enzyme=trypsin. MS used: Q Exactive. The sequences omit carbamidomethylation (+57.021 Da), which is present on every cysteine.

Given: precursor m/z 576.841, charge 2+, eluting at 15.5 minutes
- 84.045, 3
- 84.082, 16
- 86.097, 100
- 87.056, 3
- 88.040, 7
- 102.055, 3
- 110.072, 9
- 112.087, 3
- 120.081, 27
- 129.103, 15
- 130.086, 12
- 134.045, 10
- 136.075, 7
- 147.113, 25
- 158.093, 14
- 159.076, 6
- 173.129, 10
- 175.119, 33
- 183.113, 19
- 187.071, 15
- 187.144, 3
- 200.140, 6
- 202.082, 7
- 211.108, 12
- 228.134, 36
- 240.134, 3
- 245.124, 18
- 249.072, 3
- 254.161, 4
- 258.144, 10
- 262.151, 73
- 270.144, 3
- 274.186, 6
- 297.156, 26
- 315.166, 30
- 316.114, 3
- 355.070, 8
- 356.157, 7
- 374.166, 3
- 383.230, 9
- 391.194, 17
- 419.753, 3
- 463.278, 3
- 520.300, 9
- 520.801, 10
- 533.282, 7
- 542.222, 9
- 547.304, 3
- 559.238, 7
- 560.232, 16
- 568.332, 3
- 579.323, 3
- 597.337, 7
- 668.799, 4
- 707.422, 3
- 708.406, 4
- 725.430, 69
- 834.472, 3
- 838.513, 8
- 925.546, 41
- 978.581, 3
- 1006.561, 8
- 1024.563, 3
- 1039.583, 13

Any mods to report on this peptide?
The answer is no.

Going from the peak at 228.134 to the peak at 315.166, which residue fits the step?
Peak-to-peak difference 87.032; matches serine (S), residue mass 87.032.

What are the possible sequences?
LNSLPRPVEK
Probability correct: 99%

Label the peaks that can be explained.
84.045 [imm(E-H2O)] | 84.082 [imm(K-NH3)] | 86.097 [imm(L/I)] | 87.056 [imm(N)] | 102.055 [imm(E)] | 112.087 [imm(R-NH3)] | 129.103 [y1-H2O] | 130.086 [y1-NH3] | 147.113 [y1] | 200.140 [a2] | 202.082 [internal NS] | 211.108 [b2-NH3] | 228.134 [b2] | 254.161 [internal PR] | 258.144 [y2-H2O] | 297.156 [b3-H2O] | 315.166 [b3] | 463.278 [y8^2] | 520.300 [y9^2] | 520.801 [y9^2 isotope] | 568.332 [parent-NH3^2] | 579.323 [internal PRPVE] | 707.422 [y6-H2O] | 708.406 [y6-NH3] | 725.430 [y6] | 838.513 [y7] | 925.546 [y8] | 1006.561 [b9] | 1039.583 [y9]

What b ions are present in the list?
b2, b3 and b9.